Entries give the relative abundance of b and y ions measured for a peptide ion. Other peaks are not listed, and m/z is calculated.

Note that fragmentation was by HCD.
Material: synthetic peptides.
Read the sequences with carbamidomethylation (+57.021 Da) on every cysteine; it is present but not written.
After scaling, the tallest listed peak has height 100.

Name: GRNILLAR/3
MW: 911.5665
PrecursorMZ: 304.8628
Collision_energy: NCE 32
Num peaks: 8
175.119 61 y1
214.130 27 b2
246.156 28 y2
328.173 100 b3
359.240 84 y3
441.257 38 b4
472.324 14 y4
554.341 6 b5

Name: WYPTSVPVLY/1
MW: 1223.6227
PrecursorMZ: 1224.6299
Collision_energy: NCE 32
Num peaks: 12
182.081 5 y1
295.165 61 y2
350.150 39 b2
394.234 3 y3
447.203 8 b3
491.286 100 y4
590.355 8 y5
635.282 6 b5
734.351 32 b6
831.404 1 b7
875.487 8 y8
1043.556 1 b9

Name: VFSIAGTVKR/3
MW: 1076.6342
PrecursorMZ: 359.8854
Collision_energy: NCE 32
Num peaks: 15
175.119 40 y1
247.144 3 b2
252.169 2 y4^2
280.679 3 y5^2
303.214 7 y2
316.198 11 y6^2
372.740 3 y7^2
402.282 6 y3
416.256 1 y8^2
452.269 1 b9^2
503.330 7 y4
560.352 43 y5
631.389 100 y6
744.473 12 y7
831.505 11 y8

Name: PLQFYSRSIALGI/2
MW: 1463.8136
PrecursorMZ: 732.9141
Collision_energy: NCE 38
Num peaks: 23
132.102 22 y1
189.123 47 y2
211.144 88 b2
302.207 9 y3
339.203 84 b3
373.245 1 y4
446.737 10 b7^2
486.271 10 b4
490.253 31 b8^2
546.795 5 b9^2
582.314 8 b10^2
649.334 2 b5
729.462 8 y7
816.494 33 y8
892.468 10 b7
979.557 69 y9
1092.584 11 b9
1126.625 100 y10
1163.621 36 b10
1254.684 93 y11
1276.705 5 b11
1333.726 8 b12
1367.768 27 y12

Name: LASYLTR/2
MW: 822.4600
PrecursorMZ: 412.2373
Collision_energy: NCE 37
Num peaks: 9
175.119 49 y1
185.128 32 b2
272.160 3 b3
276.167 20 y2
389.251 37 y3
435.224 2 b4
552.314 23 y4
639.346 100 y5
710.383 53 y6

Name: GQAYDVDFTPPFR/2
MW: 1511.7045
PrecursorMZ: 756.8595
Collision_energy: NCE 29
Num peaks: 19
175.119 3 y1
186.087 57 b2
257.124 51 b3
419.240 6 y3
420.188 4 b4
516.293 100 y4
535.215 6 b5
617.341 25 y5
628.801 1 y10^2
634.283 7 b6
749.310 2 b7
764.409 26 y6
879.436 61 y7
896.378 2 b8
978.504 31 y8
997.426 4 b9
1093.531 48 y9
1256.595 30 y10
1327.632 25 y11

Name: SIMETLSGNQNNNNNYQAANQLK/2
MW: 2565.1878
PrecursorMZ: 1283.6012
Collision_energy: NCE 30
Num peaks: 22
147.113 7 y1
201.123 21 b2
260.197 25 y2
332.164 14 b3
388.255 18 y3
461.206 13 b4
502.298 61 y4
562.254 26 b5
573.336 78 y5
639.315 20 y11^2
644.373 100 y6
675.338 8 b6
772.431 59 y7
935.495 52 y8
1049.537 30 y9
1061.493 7 b10
1163.580 29 y10
1277.623 22 y11
1391.666 21 y12
1505.709 24 y13
1804.832 7 y16
1891.864 8 y17

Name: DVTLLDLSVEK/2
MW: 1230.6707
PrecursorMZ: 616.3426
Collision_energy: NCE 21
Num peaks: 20
147.113 5 y1
215.103 54 b2
276.155 6 y2
316.150 42 b3
375.224 6 y3
429.234 28 b4
458.771 1 y8^2
462.256 17 y4
509.295 53 y9^2
542.318 17 b5
558.829 1 y10^2
575.340 10 y5
657.345 6 b6
690.367 62 y6
770.429 7 b7
803.451 100 y7
857.461 3 b8
916.535 41 y8
1017.583 90 y9
1085.573 2 b10

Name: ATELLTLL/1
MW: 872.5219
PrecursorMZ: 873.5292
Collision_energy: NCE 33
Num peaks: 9
173.092 23 b2
245.186 15 y2
302.135 92 b3
346.234 4 y3
415.219 100 b4
459.318 3 y4
528.303 24 b5
629.350 24 b6
742.435 3 b7

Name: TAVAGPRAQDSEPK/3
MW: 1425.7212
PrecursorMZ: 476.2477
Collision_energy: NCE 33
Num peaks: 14
147.113 11 y1
173.092 55 b2
244.166 100 y2
272.160 10 b3
460.240 22 y4
514.262 7 y9^2
542.773 33 y10^2
575.267 2 y5
578.291 88 y11^2
627.826 80 y12^2
663.344 18 y13^2
774.363 1 y7
1054.528 2 b11
1084.538 1 y10

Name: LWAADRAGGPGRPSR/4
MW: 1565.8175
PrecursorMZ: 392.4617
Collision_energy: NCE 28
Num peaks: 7
300.171 3 b2
337.525 5 y10^3
359.204 2 y3
399.546 7 y12^3
423.225 100 y13^3
427.733 2 y9^2
485.252 62 y14^3

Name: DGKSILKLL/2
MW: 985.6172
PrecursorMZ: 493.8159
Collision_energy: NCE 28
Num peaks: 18
132.102 17 y1
173.056 3 b2
245.186 61 y2
301.151 12 b3
371.727 8 b7^2
373.281 22 y3
388.183 12 b4
407.792 18 y7^2
428.269 100 b8^2
436.302 54 y8^2
486.365 15 y4
501.267 21 b5
599.449 8 y5
614.351 42 b6
686.481 30 y6
742.446 37 b7
814.576 1 y7
855.530 8 b8

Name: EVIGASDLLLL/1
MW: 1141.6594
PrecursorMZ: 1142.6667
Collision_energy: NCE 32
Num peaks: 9
229.118 69 b2
245.186 7 y2
342.202 56 b3
399.224 16 b4
470.261 44 b5
557.293 83 b6
672.320 100 b7
785.404 62 b8
898.488 14 b9

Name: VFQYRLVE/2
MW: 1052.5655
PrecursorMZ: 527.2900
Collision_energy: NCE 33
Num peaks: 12
148.060 12 y1
247.144 25 b2
347.687 3 b5^2
375.203 3 b3
404.229 2 b6^2
477.756 1 y7^2
516.314 7 y4
679.377 45 y5
694.367 9 b5
807.436 100 y6
906.520 5 b7
954.504 30 y7